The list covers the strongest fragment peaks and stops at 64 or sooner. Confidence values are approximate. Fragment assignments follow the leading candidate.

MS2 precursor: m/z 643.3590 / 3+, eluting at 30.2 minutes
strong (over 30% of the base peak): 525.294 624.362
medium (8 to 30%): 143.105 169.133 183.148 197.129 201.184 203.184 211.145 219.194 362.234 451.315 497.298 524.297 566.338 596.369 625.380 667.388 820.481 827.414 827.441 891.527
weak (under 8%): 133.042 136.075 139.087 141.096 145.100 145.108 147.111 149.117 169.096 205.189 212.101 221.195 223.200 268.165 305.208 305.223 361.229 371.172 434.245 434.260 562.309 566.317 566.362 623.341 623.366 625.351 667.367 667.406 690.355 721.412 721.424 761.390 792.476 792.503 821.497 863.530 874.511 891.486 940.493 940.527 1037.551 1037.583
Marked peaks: 451.32 y1; 566.34 y2; 667.39 y3; 827.41 y4; 940.49 y5; 1037.55 y6; 362.23 b1; 525.29 b2; 624.36 b3; 721.42 b4; 820.48 b5; 891.53 b6; 497.30 a2; 596.37 a3; 169.10 int. AP; 169.13 int. VP-CO; 183.15 int. PI-CO; 197.13 int. VP; 211.15 int. PI; 268.17 int. PVA; 371.17 int. PIC(cam); 133.04 imm. C(cam); 136.08 imm. Y; 305.21 tag ion
Proposed sequence: (itraq8)-GYVPVAPIC(cam)TDK(itraq8)
Confidence: secure, 99%
Modifications: an iTRAQ 8-plex tag on the N-terminus, carbamidomethylation on C9 and an iTRAQ 8-plex tag on K12
Molecular formula: C73[13C]14H142N20[15N]2O24S
Monoisotopic mass: 1927.0698 Da
Explained intensity: 68%
Bond coverage: 11 of 11
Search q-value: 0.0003
From protein: Putative protein-lysine deacylase ABHD14B (ABHD14B, A0ABI8A1N4)
Species: Felis catus
Residues whose order the peaks leave open: none

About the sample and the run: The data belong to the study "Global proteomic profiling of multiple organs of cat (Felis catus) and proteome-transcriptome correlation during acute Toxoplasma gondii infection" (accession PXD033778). The biological material was derived from Felis catus. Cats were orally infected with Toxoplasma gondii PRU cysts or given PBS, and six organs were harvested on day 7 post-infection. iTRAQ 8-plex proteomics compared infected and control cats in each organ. Proteins were digested with trypsin. Source instrument: TripleTOF 5600.